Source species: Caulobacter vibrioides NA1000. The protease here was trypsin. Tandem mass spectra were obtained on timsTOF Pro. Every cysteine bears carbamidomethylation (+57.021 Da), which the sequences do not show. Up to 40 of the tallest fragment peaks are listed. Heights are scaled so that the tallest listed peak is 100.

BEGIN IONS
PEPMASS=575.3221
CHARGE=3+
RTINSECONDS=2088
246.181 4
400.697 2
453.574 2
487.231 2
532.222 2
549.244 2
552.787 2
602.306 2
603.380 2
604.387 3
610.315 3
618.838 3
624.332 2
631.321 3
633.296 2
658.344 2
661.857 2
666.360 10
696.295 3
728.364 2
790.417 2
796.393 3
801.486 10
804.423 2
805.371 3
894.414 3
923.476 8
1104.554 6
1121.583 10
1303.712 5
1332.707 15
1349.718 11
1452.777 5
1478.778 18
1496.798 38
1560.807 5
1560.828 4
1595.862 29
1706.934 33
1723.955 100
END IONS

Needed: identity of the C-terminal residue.
Lysine, symbol K.

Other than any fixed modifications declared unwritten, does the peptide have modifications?
No, there is none to report.

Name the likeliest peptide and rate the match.
KVFNYRDPTPLFVK
Probability: 99%

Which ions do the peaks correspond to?
mz,ion
246.181,y2
549.244,int NYRD
603.380,y5
666.360,b11 2+
801.486,y7
923.476,b7
1104.554,b9-NH3
1121.583,b9
1332.707,y11-NH3
1349.718,y11
1478.778,b12
1496.798,y12
1560.828,b13-NH3
1595.862,y13
1723.955,p

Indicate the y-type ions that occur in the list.
y2, y5, y7, y11, y12 and y13.

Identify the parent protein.
Ribonuclease E (rne, A0A0H3CAR6), residues 312 to 325.

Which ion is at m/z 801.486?
The ion y7 gives the peak at m/z 801.486; it corresponds to the last 7 residues (PTPLFVK), charge 1+.